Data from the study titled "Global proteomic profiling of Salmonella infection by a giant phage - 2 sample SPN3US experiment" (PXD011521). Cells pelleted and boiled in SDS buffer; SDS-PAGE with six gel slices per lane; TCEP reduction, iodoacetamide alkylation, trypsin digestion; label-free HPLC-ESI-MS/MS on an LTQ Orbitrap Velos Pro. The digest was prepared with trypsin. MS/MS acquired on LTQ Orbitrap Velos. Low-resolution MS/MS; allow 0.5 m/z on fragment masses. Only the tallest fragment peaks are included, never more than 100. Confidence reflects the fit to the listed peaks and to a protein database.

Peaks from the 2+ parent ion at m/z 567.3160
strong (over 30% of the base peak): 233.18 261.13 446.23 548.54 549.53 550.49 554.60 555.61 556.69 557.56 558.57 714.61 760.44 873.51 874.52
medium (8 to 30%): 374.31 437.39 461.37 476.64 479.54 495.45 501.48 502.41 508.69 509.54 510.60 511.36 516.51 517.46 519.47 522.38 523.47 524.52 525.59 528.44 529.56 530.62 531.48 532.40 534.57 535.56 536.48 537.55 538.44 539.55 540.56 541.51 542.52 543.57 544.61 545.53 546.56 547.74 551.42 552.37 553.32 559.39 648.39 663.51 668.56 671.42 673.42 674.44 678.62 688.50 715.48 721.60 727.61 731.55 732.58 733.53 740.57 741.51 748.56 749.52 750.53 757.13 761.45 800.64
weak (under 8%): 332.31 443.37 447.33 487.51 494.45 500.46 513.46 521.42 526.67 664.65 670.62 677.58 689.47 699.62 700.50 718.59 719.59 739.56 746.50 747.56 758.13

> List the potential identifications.
LFISNINNAK
How sure: near certain

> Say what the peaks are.
332.31 (y3+) | 446.23 (y4+) | 559.39 (y5+) | 673.42 (y6+) | 760.44 (y7+) | 873.51 (y8+) | 437.39 (y8++) | 261.13 (b2+) | 374.31 (b3+) | 461.37 (b4+) | 688.50 (b6+) | 443.37 (b4-H2O+) | 671.42 (b6-NH3+) | 233.18 (a2+) | 447.33 (y4+ 13C) | 674.44 (y6+ 13C) | 689.47 (b6+ 13C) | 761.45 (y7+ 13C) | 874.52 (y8+ 13C)